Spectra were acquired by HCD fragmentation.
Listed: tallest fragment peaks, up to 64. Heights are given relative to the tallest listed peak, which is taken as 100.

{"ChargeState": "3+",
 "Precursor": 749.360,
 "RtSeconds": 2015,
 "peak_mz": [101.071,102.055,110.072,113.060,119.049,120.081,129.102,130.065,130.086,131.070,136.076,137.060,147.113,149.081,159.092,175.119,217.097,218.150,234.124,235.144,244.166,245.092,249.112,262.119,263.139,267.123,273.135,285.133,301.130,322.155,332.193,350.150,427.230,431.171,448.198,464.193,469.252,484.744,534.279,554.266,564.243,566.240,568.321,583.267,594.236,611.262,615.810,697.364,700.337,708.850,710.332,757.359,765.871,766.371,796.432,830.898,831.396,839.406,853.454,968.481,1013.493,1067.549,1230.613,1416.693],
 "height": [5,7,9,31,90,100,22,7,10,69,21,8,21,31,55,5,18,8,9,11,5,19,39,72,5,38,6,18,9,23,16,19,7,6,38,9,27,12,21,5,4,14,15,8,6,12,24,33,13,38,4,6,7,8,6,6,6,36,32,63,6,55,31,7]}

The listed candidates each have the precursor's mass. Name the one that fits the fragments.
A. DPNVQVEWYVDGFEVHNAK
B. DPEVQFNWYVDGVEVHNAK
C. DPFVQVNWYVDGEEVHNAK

The answer is B, DPEVQFNWYVDGVEVHNAK. Matched b and y ions: 7 for A, 19 for B and 6 for C.

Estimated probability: 99%
Fragment matches:
y1 147.113
y2 218.150
y3 332.193
y4 469.252
y5 568.321
y6 697.364
y7 796.432
y8 853.454
y8²⁺ 427.230
y9 968.481
y9²⁺ 484.744
y10 1067.549
y10²⁺ 534.279
y11 1230.613
y11²⁺ 615.810
y12 1416.693
y12²⁺ 708.850
y13²⁺ 765.871
y14²⁺ 839.406
y1-H2O 129.102
y1-NH3 130.086
y12-NH3²⁺ 700.337
y13-NH3²⁺ 757.359
y14-NH3²⁺ 830.898
int(FN-CO) 234.124
int(YV-CO) 235.144
int(FN) 262.119
int(YV) 263.139
int(NW-CO) 273.135
int(NW) 301.130
int(WY-CO) 322.155
int(WY) 350.150
int(FNW) 448.198
int(NWY) 464.193
int(WYVD) 564.243
int(FNWY) 611.262
imm(Q) 101.071
imm(E) 102.055
imm(H) 110.072
imm(F) 120.081
imm(Y) 136.076
imm(W) 159.092
y13²⁺ M+1 766.371
y14-NH3²⁺ M+1 831.396